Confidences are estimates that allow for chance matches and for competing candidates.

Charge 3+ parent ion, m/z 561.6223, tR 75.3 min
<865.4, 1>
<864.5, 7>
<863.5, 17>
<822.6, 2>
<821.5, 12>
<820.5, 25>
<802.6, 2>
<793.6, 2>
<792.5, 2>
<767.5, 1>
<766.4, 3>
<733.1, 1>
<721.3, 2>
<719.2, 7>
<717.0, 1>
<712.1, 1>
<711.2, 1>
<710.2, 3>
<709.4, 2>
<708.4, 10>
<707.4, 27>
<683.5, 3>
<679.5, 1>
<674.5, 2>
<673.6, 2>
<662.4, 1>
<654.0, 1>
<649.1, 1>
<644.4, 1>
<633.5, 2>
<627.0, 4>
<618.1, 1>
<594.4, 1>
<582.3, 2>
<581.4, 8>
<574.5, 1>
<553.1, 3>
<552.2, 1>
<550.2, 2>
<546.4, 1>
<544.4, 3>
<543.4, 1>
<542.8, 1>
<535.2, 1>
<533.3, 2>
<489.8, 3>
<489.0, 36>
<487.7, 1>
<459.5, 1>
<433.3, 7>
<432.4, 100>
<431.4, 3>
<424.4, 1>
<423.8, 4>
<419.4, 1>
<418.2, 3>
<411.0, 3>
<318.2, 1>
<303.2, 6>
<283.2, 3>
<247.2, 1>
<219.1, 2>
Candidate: VFAIEFLPGQYDQR, probability 99%
Formula: C79H115N19O22
Theoretical neutral mass: 1681.8464 Da
Error: -0.8 ppm
Intensity explained: 76%
Backbone bonds with an ion: 8 of 13
Precursor neutral mass: 1681.845 Da
Explained peaks: 303.2 y2+, 411.0 b7++, 418.2 y3+, 419.4 y3+ iso1, 431.4 b4+, 432.4 y7++, 489.0 y8++, 581.4 y4+, 582.3 y4+ iso1, 627.0 y10++, 683.5 y11++, 707.4 b6+, 708.4 b6+ iso1, 766.4 y6+, 767.5 y6+ iso1, 820.5 b7+, 821.5 b7+ iso1, 863.5 y7+, 864.5 y7+ iso1

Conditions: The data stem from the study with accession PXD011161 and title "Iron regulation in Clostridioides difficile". Sample from Clostridioides difficile 050-P50-2011. The sample: material: cells (cytoplasmic proteome); genotype: wild type; treatment: low iron; dose: 0.2 µM iron; time: exponential growth phase; medium: Clostridium difficile minimal medium (CDMM). The digesting enzyme was trypsin. These are CID spectra acquired on LTQ Orbitrap Elite. Fragments were measured at unit resolution, so match them within 0.5 m/z.